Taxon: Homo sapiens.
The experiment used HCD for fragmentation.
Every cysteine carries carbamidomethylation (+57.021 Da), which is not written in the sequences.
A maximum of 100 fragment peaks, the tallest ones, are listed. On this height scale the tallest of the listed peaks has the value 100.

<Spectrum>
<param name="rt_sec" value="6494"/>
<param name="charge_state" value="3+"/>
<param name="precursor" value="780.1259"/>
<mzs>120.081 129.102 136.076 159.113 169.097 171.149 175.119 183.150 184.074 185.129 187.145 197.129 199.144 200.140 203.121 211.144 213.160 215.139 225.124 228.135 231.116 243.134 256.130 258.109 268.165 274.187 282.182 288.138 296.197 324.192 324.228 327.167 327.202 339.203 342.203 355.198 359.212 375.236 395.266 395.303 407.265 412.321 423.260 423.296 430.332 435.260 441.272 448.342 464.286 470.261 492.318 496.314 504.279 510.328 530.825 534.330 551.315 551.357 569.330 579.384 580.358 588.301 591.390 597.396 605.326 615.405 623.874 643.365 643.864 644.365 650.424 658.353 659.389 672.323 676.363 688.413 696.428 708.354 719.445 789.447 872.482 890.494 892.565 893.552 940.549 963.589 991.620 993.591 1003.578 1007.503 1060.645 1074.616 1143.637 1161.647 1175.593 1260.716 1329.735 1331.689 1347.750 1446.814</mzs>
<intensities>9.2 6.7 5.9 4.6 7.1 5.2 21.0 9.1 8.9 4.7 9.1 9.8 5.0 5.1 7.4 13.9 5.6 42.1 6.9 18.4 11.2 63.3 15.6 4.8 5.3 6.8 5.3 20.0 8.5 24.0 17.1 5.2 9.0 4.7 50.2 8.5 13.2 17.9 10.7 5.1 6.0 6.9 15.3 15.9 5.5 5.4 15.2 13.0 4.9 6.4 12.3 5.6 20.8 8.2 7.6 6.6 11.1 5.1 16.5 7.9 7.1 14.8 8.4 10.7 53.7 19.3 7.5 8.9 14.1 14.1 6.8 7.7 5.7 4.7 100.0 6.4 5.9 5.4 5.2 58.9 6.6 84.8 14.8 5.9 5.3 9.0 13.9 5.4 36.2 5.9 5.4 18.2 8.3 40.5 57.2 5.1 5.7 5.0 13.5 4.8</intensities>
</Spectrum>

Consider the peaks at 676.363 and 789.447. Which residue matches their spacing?
The difference is 113.084, which corresponds to leucine or isoleucine (L/I), residue mass 113.084.

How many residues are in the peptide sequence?
The peptide is 22 residues long.

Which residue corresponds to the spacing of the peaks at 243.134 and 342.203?
A difference of 99.069 is observed; it matches valine (V), residue mass 99.068.

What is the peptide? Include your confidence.
ELVVQPLLVSVSALTLATETVR
Match probability: 99%

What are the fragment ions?
internal-VV-28 (171.149), y1 (175.119), internal-PL-28 (183.150), internal-AL (185.129), internal-VV (199.144), internal-VQ-28 (200.140), internal-PL (211.144), internal-LV (213.160), a2 (215.139), b2-18 (225.124), internal-VQ (228.135), b2 (243.134), y2 (274.187), b3-18 (324.192), internal-PLL (324.228), internal-VVQ (327.202), internal-QPL (339.203), b3 (342.203), y3 (375.236), b4-18 (423.260), internal-PLLV (423.296), b4 (441.272), y4 (504.279), internal-PLLVS (510.328), b5-18 (551.315), b5 (569.330), y5-17 (588.301), y5 (605.326), y6-18 (658.353), y6 (676.363), y7 (789.447), y8-18 (872.482), y8 (890.494), y18-18^2+ (940.549), b9 (991.620), y9 (1003.578), b10-18 (1060.645), y10 (1074.616), y11-18 (1143.637), y11 (1161.647), y12 (1260.716), y13-18 (1329.735), y13 (1347.750), y14 (1446.814)

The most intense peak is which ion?
Ion: y6. m/z: 676.363. Corresponds to the last 6 residues (ATETVR), charge 1+.

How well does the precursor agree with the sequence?
Theoretical m/z 780.1246; mass error +1.7 ppm.

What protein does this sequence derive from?
T-complex protein 1 subunit delta (CCT4, P50991), residues 506 to 527.

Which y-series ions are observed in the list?
y1, y2, y3, y4, y5, y6, y7, y8, y9, y10, y11, y12, y13 and y14.